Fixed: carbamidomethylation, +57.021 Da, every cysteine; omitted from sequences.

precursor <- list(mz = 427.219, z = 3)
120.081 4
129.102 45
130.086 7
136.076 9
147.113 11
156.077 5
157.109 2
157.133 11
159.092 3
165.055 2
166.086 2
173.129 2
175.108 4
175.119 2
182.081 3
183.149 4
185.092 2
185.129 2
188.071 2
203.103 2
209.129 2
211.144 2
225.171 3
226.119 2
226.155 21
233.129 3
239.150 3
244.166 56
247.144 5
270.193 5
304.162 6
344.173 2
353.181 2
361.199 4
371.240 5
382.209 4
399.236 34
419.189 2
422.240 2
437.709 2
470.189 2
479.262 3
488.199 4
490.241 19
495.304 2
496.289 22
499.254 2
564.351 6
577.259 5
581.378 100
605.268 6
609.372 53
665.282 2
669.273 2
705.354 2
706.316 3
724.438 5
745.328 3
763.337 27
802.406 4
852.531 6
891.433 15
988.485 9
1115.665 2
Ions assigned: 136.076 is imm Y; 159.092 is imm W; 344.173 is y2-NH3; 361.199 is y2; 437.709 is y7-NH3 2+; 490.241 is y3; 605.268 is y4; 706.316 is y5; 745.328 is y6-H2O; 763.337 is y6; 891.433 is y7; 988.485 is y8
Best candidate: KYPKGTDERW
Match probability: 99%
Modifications: none | Elemental formula: C58H86N16O17 | Explained intensity: 17% | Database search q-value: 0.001 | Protein match: Uncharacterized protein F54F2.9 (F54F2.9, P34454) | Location: 371-380 | Protein's organism: Caenorhabditis elegans | Measured neutral mass: 1278.635 Da | Termini: one end was not made by the enzyme | Residues whose order the peaks leave open: K1-Y2, R9-W10

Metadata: The sample originates from Caenorhabditis elegans. Conditions of this sample: strain: syp-4::ha(ie29); gfp::cosa-1(meIs8); genotype: HA-tagged SYP-4, GFP-tagged COSA-1; material: meiotic nuclei from germline; time: young adult (48 hours after L1); medium: peptone-enriched nematode growth medium with E. coli OP50; treatment: bait: anti-HA antibody (SYP-4::HA); extract: anti-HA immunoprecipitation, in-gel digestion. enzyme=chymotrypsin.